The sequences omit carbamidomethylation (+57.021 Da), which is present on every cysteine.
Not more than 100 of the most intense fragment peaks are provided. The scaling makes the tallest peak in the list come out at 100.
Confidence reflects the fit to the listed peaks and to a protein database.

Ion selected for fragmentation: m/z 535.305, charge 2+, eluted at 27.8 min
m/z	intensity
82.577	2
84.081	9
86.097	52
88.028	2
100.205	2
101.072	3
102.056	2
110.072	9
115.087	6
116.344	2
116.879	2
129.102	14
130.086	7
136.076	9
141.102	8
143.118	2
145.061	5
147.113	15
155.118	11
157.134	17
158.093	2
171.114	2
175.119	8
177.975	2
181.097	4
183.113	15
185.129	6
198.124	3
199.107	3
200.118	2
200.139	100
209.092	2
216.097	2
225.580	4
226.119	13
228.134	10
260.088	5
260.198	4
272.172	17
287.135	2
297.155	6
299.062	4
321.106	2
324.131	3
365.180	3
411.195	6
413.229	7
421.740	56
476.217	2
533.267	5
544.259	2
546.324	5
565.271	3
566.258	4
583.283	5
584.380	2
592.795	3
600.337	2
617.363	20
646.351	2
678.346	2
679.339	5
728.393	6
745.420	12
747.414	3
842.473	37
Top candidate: NIPQANTALK
Reliability: secure, 99%
Not ruled out: -
Monoisotopic mass: 1068.5928 Da
Explained intensity: 70%
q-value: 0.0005
Protein match: D-3-phosphoglycerate dehydrogenase (serA, A0ABY6IC59)
Measured neutral mass: 1068.595 Da
Order not fixed by the main ion series: N1-I2, N6-A8
Labelled peaks:
imm. K-17: 84.081
imm. L/I: 86.097
imm. Q: 101.072
y1-18: 129.102
y1-17: 130.086
y1: 147.113
AL-28 internal: 157.134
AL internal: 185.129
PQ-28 internal: 198.124
a2: 200.139
NT internal: 216.097
PQ internal: 226.119
b2: 228.134
y2: 260.198
ANT internal: 287.135
PQA internal: 297.155
y8-17^2: 413.229
y8^2: 421.740
y5: 546.324
PQANTA internal: 583.283
y6-17: 600.337
y6: 617.363
y7-17: 728.393
y7: 745.420
y8: 842.473

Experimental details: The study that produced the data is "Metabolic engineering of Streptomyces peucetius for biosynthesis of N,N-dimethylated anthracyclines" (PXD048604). The sample comes from Streptomyces peucetius subsp. caesius. Protein digestion was performed with trypsin. The instrument was Q Exactive HF, and the fragmentation method was HCD.